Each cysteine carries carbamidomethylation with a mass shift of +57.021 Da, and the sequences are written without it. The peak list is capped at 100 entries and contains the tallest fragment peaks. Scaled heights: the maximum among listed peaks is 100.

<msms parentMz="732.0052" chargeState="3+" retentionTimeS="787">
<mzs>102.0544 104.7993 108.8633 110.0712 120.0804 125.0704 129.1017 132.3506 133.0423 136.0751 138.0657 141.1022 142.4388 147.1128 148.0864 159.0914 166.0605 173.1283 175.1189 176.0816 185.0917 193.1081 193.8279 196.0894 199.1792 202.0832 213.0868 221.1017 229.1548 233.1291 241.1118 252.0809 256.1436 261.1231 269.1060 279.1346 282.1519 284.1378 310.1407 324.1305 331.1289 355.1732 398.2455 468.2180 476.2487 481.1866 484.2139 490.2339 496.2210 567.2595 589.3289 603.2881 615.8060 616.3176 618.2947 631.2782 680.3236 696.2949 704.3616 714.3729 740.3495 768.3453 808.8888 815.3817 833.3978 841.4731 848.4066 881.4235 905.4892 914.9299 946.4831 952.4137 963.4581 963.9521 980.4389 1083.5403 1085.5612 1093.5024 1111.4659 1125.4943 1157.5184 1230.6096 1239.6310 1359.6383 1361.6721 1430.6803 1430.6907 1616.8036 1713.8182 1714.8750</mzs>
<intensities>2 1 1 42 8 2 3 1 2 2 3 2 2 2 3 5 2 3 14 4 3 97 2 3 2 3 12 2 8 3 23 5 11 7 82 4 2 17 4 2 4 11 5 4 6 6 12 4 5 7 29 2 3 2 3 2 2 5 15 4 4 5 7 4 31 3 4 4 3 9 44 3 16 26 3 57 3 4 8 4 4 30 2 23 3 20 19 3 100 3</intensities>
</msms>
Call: HMPDPWAEFHLEDIATER [99%]
Mods: none | Calculated monoisotopic mass: 2192.9949 Da | Neutral mass: 2192.994 Da | Order taken from the database: H1-M2, A15-E17
Peak identities: y14 (1713.8182), b2 (269.1060), y9 (1083.5403), y8 (946.4831), imm. H (110.0712), y7 (833.3978), y10 (1230.6096), y5 (589.3289), y16(2+) iso1 (963.9521), a2 (241.1118), y11 (1359.6383), y12 (1430.6907), int PW (284.1378), y16(2+) (963.4581), y6 (704.3616), y1 (175.1189), int PD (213.0868), int PW-28 (256.1436), int PWA (355.1732), y15(2+) (914.9299), imm. F (120.0804), b9 (1111.4659), y13(2+) (808.8888), int PDPWA (567.2595), b4 (481.1866), y4 (476.2487), int PWAEFH (768.3453), int PDPWAE (696.2949), imm. W (159.0914), int PDPW (496.2210), int PDP (310.1407), y14-18(2+) (848.4066), y7-18 (815.3817), int PD-28 (185.0917), y10(2+) (615.8060), y11(2+) (680.3236), imm. E (102.0544)

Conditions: enzyme=trypsin. Note that the instrument was Orbitrap Fusion Lumos.